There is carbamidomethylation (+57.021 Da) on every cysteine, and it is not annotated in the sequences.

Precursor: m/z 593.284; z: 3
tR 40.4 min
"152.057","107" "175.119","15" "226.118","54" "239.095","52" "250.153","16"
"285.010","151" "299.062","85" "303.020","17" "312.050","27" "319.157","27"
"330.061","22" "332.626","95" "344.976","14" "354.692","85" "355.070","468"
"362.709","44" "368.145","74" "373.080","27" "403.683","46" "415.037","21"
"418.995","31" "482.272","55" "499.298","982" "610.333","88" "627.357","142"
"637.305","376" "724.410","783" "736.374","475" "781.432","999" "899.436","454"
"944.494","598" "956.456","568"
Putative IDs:
- APS(ph)RQDVYGPQPQVR (near certain)
Modified residues: phosphorylation on S3; Elemental formula: C73H117N24O26P; Monoisotopic mass: 1776.8308 Da; Intensity explained: 82%; Residues the ladder does not order: A1-D6, P12-V14
Labelled peaks: 175.119 [y1]; 499.298 [y4]; 250.153 [y4++]; 627.357 [y5]; 724.410 [y6]; 362.709 [y6++]; 781.432 [y7]; 944.494 [y8]; 368.145 [b6++]; 482.272 [y4-NH3]; 610.333 [y5-NH3]; 637.305 [b6-H3PO4]; 319.157 [b6-H3PO4++]; 736.374 [b7-H3PO4]; 899.436 [b8-H3PO4]; 956.456 [b9-H3PO4]; 226.118 [int(PQ)]

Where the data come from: The sample comes from Mus musculus. Digested with trypsin. Analysis was carried out on Q Exactive Plus.